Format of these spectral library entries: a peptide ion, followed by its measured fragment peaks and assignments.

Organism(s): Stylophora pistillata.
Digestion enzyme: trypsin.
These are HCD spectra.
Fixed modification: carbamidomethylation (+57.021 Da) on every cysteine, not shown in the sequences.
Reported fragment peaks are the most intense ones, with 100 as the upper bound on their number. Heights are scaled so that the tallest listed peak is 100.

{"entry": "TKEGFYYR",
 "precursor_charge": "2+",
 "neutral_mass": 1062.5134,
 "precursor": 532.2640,
 "mz": [126.927, 126.943, 129.102, 130.087, 136.075, 138.055, 147.112, 157.134, 159.091, 173.128, 175.119, 185.128, 186.087, 199.000, 199.180, 201.087, 212.138, 226.117, 230.150, 232.140, 240.133, 244.130, 251.328, 261.156, 286.138, 315.167, 332.192, 338.179, 341.180, 359.191, 368.156, 403.231, 481.740, 501.241, 514.264, 515.250, 522.755, 546.297, 636.313, 648.312, 705.334, 816.362, 821.432, 834.378, 860.425, 878.437],
 "RelativeIntensity": [5, 2, 100, 3, 6, 2, 8, 11, 2, 2, 9, 4, 2, 2, 2, 3, 6, 6, 13, 5, 2, 3, 2, 12, 3, 3, 7, 2, 3, 8, 2, 2, 11, 3, 19, 3, 9, 2, 2, 3, 40, 7, 2, 94, 2, 4],
 "label": ["", "", "", "", "Y immonium", "", "", "", "", "", "y1+", "", "", "", "", "", "b2-H2O+", "", "b2+", "", "", "", "", "", "", "int(KEG)", "", "y2+", "b3-H2O+", "b3+", "int(GFY)", "", "y7++", "y3+", "", "", "", "", "", "y4+", "y5+", "y6-H2O+", "", "y6+", "", ""]}
Confidence: 0.99

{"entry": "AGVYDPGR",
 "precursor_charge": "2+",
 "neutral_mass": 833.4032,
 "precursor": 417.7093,
 "mz": [120.081, 126.923, 129.065, 129.102, 136.076, 147.112, 157.096, 173.128, 175.119, 183.112, 185.163, 198.043, 200.138, 228.135, 232.140, 235.144, 244.164, 246.155, 249.122, 251.101, 263.137, 279.095, 304.143, 312.167, 329.193, 401.177, 444.220, 559.279, 607.283, 623.345, 706.347, 720.354, 763.372, 764.366],
 "RelativeIntensity": [4, 2, 3, 9, 11, 1, 3, 3, 11, 4, 1, 1, 1, 8, 15, 7, 2, 4, 3, 1, 1, 3, 1, 4, 100, 1, 13, 4, 32, 1, 3, 3, 5, 1],
 "label": ["", "", "b2+", "int(GV-CO)", "Y immonium", "", "int(GV)", "", "y1+", "", "", "", "a3+", "b3+", "y2+", "int(VY-CO)", "", "", "", "int(YD-CO)", "int(VY)", "int(YD)", "y5++", "y3-NH3+", "y3+", "", "y4+", "", "y5+", "", "y6+", "", "y7+", ""]}
Confidence: 0.99